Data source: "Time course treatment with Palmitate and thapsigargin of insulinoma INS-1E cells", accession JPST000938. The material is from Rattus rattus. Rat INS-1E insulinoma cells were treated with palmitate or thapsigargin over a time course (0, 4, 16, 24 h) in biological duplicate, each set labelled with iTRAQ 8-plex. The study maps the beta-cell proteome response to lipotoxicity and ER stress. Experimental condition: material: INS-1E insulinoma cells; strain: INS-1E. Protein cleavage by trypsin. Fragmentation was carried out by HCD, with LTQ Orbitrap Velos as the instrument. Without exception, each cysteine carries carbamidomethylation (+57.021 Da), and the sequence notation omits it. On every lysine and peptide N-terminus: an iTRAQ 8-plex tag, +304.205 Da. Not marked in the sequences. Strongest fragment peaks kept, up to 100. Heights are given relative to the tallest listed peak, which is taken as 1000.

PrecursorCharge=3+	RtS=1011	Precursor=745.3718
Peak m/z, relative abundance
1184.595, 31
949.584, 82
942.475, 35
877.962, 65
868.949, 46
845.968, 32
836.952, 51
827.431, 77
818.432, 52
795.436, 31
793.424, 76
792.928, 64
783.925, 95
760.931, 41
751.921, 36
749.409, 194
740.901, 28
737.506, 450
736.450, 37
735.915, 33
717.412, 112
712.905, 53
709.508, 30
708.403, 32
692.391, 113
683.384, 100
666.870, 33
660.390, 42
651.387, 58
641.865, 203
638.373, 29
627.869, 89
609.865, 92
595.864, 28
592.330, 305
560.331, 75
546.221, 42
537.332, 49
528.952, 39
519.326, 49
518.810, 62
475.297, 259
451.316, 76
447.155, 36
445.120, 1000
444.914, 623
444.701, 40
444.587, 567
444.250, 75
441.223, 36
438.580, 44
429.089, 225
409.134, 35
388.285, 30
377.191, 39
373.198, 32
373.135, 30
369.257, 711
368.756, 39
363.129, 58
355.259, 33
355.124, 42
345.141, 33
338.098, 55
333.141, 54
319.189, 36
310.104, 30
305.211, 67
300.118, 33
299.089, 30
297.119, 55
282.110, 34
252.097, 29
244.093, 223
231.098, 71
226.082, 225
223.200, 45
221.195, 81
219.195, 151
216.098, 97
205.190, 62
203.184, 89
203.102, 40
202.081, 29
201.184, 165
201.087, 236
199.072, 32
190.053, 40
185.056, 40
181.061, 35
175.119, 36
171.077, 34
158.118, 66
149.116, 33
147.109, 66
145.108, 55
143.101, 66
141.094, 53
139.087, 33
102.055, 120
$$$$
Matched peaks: y3 +NEA 333.14; b1 +K 737.51; b1^2 369.26; b3 +PD 949.58; b3^2 475.30; b4^2 +S 518.81; b5^2 +M[Oxidation] 592.33; b6^2 +V 641.87; b7^2 +T 692.39; b8^2 +N 749.41; b9^2 +S 792.93; y2-H2O 201.09; b7-H2O^2 683.38; b8-NH3^2 740.90; b9-H2O^2 783.93; b10-H2O^2 827.43; b11-H2O^2 877.96; b12-H2O^2 942.48; a1 709.51; int. PDS-H2O 282.11; int. PDS 300.12; int. TEN 345.14; int. ENE-H2O 355.12; int. ENE 373.14; int. PDSM[Oxidation] 447.16; int. PDSM[Oxidation]V 546.22; imm(E) 102.06; cleaved tag 305.21; b9^2 M+1 793.42
Call: KPDSM[Oxidation]VTNSSTENEA (prob. 99%)
Formula: C77[13C]14H152N24[15N]2O36S
Calculated mass: 2233.0994 Da
Precursor mass error: -2.6 ppm
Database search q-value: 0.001
Measured neutral mass: 2233.094 Da
Order taken from the database: P2-D3, S10-E12, N13-A15